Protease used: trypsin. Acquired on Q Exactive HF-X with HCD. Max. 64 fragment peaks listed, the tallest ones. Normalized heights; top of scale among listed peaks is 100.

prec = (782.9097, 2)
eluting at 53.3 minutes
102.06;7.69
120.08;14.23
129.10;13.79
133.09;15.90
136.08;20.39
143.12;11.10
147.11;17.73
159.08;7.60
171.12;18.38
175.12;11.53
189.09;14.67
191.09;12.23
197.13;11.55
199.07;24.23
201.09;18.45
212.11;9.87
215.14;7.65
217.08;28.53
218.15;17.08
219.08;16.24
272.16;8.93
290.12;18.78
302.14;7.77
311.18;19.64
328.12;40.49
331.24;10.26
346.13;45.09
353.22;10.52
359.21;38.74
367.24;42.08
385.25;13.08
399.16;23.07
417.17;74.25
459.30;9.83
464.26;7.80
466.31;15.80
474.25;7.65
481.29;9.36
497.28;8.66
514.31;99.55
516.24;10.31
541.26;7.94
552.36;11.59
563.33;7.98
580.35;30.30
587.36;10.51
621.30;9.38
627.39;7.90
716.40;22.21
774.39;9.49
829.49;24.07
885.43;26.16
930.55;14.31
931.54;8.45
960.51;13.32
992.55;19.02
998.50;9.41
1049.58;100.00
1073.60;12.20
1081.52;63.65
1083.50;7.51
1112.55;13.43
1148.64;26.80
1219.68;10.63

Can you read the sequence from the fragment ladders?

The precursor at m/z 782.9097, charge 2+, has a neutral mass of 1563.805 Da.

y series, read from the C-terminus, beginning at water plus a proton (19.018):
y1 147.11: +128.09 = K
y2 218.15: +71.04 = A
y3 331.24: +113.09 = L/I
y4 459.30: +128.06 = Q
y5 587.36: +128.06 = Q
y6 716.40: +129.04 = E
y7 829.49: +113.09 = L/I
y8 992.55: +163.06 = Y
y9 1049.58: +57.03 = G
y10 1148.64: +99.06 = V
y11 1219.68: +71.04 = A
Going from the last y ion to the whole peptide (MH+): 345.13 = residues not identified by this step

b series, N-terminal end first, starting from the mass of a proton (1.007):
b2 217.08: +216.07 = maybe D + T, or E + S; order not shown
b3 346.13: +129.05 = E
b4 417.17: +71.04 = A
b5 516.24: +99.07 = V

What the steps support is <216.07>EAVGYLEQQLAK; they leave the rest open. I and L are not distinguished.

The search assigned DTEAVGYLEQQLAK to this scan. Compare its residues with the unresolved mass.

216.07 = DT (calculated 216.075)
Peptide mass: 1563.778 Da (calculated).

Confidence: 99%
Fragment assignments: Imm-E (102.06) | y1-H2O (129.10) | Imm-Y (136.08) | internal AV-CO (143.12) | y1 (147.11) | internal AV (171.12) | a2 (189.09) | b2-H2O (199.07) | internal EA (201.09) | b2 (217.08) | y2 (218.15) | internal TEA (302.14) | b3-H2O (328.12) | y3 (331.24) | b3 (346.13) | b4-H2O (399.16) | b4 (417.17) | y4 (459.30) | b5 (516.24) | y5 (587.36) | y6 (716.40) | p-NH3++ (774.39) | y7 (829.49) | y8 (992.55) | y9 (1049.58) | y10 (1148.64) | y11 (1219.68)
Likely co-fragmented peptide: SMAYNLTYFDPSR/2 at m/z 782.87, with y1 (175.12) | b2 (219.08) | b3 (290.12) | y3 (359.21) | y5 (621.30) | y7 (885.43) | y9 (1112.55)